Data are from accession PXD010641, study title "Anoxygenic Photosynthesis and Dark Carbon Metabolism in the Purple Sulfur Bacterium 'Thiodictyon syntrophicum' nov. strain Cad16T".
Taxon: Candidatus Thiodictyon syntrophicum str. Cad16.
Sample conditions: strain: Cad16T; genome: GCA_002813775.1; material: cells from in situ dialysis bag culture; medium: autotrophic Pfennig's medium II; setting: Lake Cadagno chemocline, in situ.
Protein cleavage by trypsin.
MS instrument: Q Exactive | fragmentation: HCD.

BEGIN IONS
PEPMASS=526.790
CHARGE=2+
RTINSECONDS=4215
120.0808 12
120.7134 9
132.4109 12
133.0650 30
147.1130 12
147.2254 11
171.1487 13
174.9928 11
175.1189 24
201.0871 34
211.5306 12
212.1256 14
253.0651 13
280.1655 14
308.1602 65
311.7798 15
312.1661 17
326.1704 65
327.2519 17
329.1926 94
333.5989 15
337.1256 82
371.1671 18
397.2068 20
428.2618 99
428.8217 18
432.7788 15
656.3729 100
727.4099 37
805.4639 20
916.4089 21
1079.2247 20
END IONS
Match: [Gln->pyro-Glu]-QTLAEVVGPR (0.99)
Elemental formula: C46H77N13O15
Theoretical neutral mass: 1051.5662 Da
Share of listed intensity explained: 58%
Bond coverage: 5 of 9
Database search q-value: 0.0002
Protein: Cell division protein FtsA (ftsA, A0A2K8U3F7)
Species: Candidatus Thiodictyon
Observed mass: 1051.565 Da
Order taken from the database: Q1-L3, E5-V6, G8-P9
Assigned peaks: 175.1189 = y1 | 329.1926 = y3 | 428.2618 = y4 | 656.3729 = y6 | 727.4099 = y7 | 326.1704 = b3 | 397.2068 = b4 | 312.1661 = y3-17 | 308.1602 = b3-18 | 201.0871 = int AE